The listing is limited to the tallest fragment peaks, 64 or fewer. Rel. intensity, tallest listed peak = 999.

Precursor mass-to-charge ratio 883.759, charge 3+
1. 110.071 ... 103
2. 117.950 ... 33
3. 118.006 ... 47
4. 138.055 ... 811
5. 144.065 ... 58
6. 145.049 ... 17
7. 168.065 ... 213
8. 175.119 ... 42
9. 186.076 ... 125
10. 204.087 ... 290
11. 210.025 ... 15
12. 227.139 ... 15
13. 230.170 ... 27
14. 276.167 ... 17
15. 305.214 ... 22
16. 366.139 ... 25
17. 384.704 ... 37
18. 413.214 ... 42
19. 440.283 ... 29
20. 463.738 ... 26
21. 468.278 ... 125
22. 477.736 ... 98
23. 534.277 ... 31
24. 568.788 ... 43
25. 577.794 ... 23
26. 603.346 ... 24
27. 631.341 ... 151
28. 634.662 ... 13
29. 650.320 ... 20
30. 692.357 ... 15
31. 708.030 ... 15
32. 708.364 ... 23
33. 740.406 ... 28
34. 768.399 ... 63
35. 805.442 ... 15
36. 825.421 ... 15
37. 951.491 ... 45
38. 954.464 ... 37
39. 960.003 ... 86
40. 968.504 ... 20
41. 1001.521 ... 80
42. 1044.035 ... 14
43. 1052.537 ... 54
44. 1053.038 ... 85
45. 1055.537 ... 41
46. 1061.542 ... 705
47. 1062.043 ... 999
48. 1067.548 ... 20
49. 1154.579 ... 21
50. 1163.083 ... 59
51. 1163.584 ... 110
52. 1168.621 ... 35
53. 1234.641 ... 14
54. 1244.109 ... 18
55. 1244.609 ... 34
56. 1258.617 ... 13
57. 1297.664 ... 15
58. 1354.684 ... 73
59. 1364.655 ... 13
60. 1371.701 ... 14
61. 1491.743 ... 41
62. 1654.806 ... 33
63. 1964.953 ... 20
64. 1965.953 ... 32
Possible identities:
1) (tmtpro)-YYHGELSYLN(HexNAc2Hex2)VTR: highly likely, 90%
Modifications: a TMTpro tag on the N-terminus and an N-glycan of composition HexNAc2Hex2 on N10
Molecular formula: C110[13C]7H178N22[15N]2O45
Monoisotopic mass: 2648.2553 Da
Matched intensity: 84%
Bonds covered: 9 of 12
Measured neutral mass: 2648.255 Da
Residues whose order the peaks leave open: Y8-V11
Fragment ions: [(175.119, "y1+"), (276.167, "y2+"), (468.278, "b1+"), (631.341, "b2+"), (768.399, "b3+"), (384.704, "b3++"), (825.421, "b4+"), (413.214, "b4++"), (954.464, "b5+"), (477.736, "b5++"), (1067.548, "b6+"), (534.277, "b6++"), (1154.579, "b7+"), (577.794, "b7++"), (568.788, "b7-H2O++"), (650.320, "b8-H2O++"), (440.283, "a1+"), (603.346, "a2+"), (740.406, "a3+"), (138.055, "oxonium HexNAc fragment"), (144.065, "oxonium HexNAc fragment"), (168.065, "oxonium HexNAc-2H2O"), (186.076, "oxonium HexNAc-H2O"), (204.087, "oxonium HexNAc"), (366.139, "oxonium HexHexNAc"), (708.030, "Y1+++"), (960.003, "Y0++"), (1061.542, "Y1++"), (1163.083, "Y2++"), (1244.109, "Y3++"), (110.071, "imm. H"), (305.214, "cleaved tag"), (708.364, "Y1+++ isotope"), (1062.043, "Y1++ isotope"), (1163.584, "Y2++ isotope"), (1244.609, "Y3++ isotope")]

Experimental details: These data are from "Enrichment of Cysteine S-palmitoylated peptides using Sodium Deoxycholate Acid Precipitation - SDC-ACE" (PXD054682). Species listed for the study: Acyrthosiphon pisum and Mus musculus. Proteins were proteolysed with trypsin. Fragmentation method: HCD.